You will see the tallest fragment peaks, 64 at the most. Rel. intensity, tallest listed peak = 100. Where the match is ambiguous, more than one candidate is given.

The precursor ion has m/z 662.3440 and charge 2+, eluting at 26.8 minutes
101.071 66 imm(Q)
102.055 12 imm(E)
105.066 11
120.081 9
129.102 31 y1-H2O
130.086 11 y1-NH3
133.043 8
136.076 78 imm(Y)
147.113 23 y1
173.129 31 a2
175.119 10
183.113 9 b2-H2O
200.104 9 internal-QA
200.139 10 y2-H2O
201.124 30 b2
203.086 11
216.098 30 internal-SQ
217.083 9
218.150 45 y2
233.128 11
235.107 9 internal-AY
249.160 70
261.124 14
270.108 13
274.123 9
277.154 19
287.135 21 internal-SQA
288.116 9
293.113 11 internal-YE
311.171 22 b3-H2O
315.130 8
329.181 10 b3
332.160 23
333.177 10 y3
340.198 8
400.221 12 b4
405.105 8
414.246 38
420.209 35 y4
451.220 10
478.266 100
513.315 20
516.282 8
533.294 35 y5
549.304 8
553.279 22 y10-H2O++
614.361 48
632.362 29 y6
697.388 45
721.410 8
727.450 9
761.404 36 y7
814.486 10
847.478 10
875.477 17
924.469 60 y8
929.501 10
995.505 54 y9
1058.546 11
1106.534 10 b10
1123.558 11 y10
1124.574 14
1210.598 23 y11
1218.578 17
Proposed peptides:
  ISQAYEVLSDAK [firm]
Modified residues: none
Elemental formula: C58H94N14O21
Calculated monoisotopic mass: 1322.6718 Da
Matched intensity: 56%
Cleavages seen: 11 of 11
Source protein: DnaJ homolog subfamily A member 1 (DNAJA1, P31689)
Residues: 48-59
Protein's organism: Homo sapiens
Neutral mass: 1322.673 Da

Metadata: Organism(s): Homo sapiens. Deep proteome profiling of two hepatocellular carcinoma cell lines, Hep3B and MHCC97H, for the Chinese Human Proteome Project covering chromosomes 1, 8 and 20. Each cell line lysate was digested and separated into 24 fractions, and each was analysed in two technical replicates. Conditions of this sample: run type: fraction series; strain: Hep3B; material: cells; health: hepatocellular carcinoma; method: Q Exactive, data-dependent LC-MS/MS; fraction: fraction 2. Precursor fragmentation: HCD.